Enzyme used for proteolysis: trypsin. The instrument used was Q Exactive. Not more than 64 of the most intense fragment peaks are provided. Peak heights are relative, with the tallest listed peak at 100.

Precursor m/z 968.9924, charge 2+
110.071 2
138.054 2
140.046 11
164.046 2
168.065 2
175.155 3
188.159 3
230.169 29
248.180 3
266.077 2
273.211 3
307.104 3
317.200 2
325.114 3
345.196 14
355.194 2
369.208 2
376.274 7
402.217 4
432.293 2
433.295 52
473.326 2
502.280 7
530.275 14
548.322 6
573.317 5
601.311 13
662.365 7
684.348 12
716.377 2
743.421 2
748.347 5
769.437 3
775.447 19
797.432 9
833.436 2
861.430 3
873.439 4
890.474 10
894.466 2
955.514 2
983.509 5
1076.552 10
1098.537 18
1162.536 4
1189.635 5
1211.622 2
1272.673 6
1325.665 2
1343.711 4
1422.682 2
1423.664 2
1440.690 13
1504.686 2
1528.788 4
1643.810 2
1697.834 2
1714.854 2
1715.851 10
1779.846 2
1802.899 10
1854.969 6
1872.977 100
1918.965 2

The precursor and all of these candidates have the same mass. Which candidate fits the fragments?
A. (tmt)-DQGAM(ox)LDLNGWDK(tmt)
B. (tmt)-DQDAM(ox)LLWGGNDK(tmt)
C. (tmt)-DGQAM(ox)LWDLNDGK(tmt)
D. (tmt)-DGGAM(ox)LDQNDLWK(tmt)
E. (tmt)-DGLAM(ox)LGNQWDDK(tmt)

Result: C, (tmt)-DGQAM(ox)LWDLNDGK(tmt).

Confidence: almost certain
Ions assigned: 433.295 -> y2 | 230.169 -> whole tag | 775.447 -> y5 | 1098.537 -> b8-CH4SO | 345.196 -> b1 | 530.275 -> b3 | 1440.690 -> b11-CH4SO | 601.311 -> b4 | 684.348 -> b5-CH4SO | 1076.552 -> y7 | 890.474 -> y6 | 797.432 -> b6-CH4SO | 662.365 -> y4 | 376.274 -> y1 | 502.280 -> a3 | 1272.673 -> y9-CH4SO | 548.322 -> y3 | 1189.635 -> y8 | 748.347 -> b5 | 983.509 -> b7-CH4SO | 573.317 -> a4 | 1343.711 -> y10-CH4SO | 1528.788 -> y12-CH4SO | 402.217 -> b2 | 873.439 -> y6-NH3 | 1162.536 -> b8 | 861.430 -> b6 | 1211.622 -> b9-CH4SO | 1325.665 -> b10-CH4SO | 317.200 -> a1 | 1504.686 -> b11 | 833.436 -> a6